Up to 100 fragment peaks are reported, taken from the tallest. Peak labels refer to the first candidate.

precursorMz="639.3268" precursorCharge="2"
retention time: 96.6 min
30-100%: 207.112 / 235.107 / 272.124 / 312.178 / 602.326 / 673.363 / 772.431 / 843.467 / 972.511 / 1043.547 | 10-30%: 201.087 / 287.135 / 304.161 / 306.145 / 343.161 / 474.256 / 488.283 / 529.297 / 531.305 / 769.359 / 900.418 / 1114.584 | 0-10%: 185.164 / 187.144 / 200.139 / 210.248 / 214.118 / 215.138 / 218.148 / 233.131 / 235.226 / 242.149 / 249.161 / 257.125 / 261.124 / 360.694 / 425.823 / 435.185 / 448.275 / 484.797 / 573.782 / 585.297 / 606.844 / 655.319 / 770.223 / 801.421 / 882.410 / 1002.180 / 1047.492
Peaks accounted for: int. AE = 201.087, a2 = 207.112, b2 = 235.107, int. AVA = 242.149, int. ANA = 257.125, int. AAE = 272.124, y2-NH3 = 287.135, y2 = 304.161, b3 = 306.145, int. AAEA = 343.161, b4 = 435.185, y4 = 488.283, y5-NH3 = 585.297, y5 = 602.326, y6 = 673.363, y7 = 772.431, y8 = 843.467, y9 = 972.511, y10 = 1043.547, y11 = 1114.584
Ranking:
* YAAEAVANALER (99%)
Mods: none | Chemical formula: C55H88N16O19 | Monoisotopic mass: 1276.6412 Da | Precursor mass error: -1.7 ppm | Share of listed intensity explained: 74% | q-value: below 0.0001 | Species: Chlorobaculum tepidum | Neutral mass: 1276.639 Da | Order not fixed by the main ion series: A9-L10, E11-R12
Probably co-isolated: YLEAHGGTAFVNLDDHR, charge 3, m/z 638.97; its peaks: y2 = 312.178, y5 = 655.319, y6 = 769.359, b9 = 900.418, b10 = 1047.492

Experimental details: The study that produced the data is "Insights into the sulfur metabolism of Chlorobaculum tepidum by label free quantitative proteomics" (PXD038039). Sample origin: Chlorobaculum tepidum TLS. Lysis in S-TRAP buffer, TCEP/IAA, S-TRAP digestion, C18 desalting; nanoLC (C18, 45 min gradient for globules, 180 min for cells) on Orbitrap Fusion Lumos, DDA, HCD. Experimental condition: material: whole cell lysate; time: 20 hours post incubation. Enzymatic digestion was performed using trypsin. Fragmentation: HCD.